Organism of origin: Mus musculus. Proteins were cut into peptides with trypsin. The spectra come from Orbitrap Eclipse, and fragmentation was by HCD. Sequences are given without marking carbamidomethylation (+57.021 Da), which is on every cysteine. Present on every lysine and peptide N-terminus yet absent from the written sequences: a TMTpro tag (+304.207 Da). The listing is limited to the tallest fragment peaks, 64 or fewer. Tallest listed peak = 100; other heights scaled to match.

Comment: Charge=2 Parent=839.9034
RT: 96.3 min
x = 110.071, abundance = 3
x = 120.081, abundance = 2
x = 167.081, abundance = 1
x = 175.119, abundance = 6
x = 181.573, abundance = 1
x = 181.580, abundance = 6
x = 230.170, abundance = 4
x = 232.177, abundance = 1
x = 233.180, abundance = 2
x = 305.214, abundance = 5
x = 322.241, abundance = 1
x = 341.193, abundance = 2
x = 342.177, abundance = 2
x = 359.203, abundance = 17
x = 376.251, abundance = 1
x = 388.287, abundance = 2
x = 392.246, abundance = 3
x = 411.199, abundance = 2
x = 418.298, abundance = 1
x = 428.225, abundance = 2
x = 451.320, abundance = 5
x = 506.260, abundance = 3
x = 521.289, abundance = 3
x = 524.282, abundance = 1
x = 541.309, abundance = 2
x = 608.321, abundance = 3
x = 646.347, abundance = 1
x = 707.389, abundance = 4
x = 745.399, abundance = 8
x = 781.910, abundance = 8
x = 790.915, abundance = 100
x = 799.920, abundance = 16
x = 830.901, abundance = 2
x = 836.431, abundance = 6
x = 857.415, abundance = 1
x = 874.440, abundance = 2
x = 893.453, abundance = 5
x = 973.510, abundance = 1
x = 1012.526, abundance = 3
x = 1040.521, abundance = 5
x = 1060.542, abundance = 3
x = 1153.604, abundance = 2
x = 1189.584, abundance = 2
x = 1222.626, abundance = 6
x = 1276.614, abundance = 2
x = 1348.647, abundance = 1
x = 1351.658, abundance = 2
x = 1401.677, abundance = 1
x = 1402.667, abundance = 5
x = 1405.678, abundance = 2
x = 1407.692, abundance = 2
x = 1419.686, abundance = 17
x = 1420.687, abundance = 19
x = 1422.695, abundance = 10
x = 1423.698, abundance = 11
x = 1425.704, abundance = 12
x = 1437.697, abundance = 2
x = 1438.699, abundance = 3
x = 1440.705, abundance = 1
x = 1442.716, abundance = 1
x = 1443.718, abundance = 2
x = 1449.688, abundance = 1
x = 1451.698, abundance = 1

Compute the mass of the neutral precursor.
1677.792 Da, from (m/z − 1.00728) × 2.

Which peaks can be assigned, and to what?
* 120.081 = imm. F
* 175.119 = y1
* 305.214 = whole tag
* 341.193 = y3-H2O
* 342.177 = y3-NH3
* 359.203 = y3
* 392.246 = b1
* 428.225 = y4-H3PO4
* 521.289 = b2
* 541.309 = y5-H3PO4
* 608.321 = b3
* 707.389 = b4
* 745.399 = y7-H3PO4
* 790.915 = parent-H3PO4 2+
* 830.901 = parent-H2O 2+
* 836.431 = b5
* 874.440 = y8-H3PO4
* 893.453 = b6
* 973.510 = y9-H3PO4
* 1012.526 = a7
* 1040.521 = b7
* 1060.542 = y10-H3PO4
* 1153.604 = b8
* 1189.584 = y11-H3PO4
* 1222.626 = b9-H3PO4

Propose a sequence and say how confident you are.
SESVEGFLS(+79.97)PSR
ID confidence: 0.99
Other candidates: nothing close

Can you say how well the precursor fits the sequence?
The calculated m/z is 839.9041, so the error is -0.8 ppm.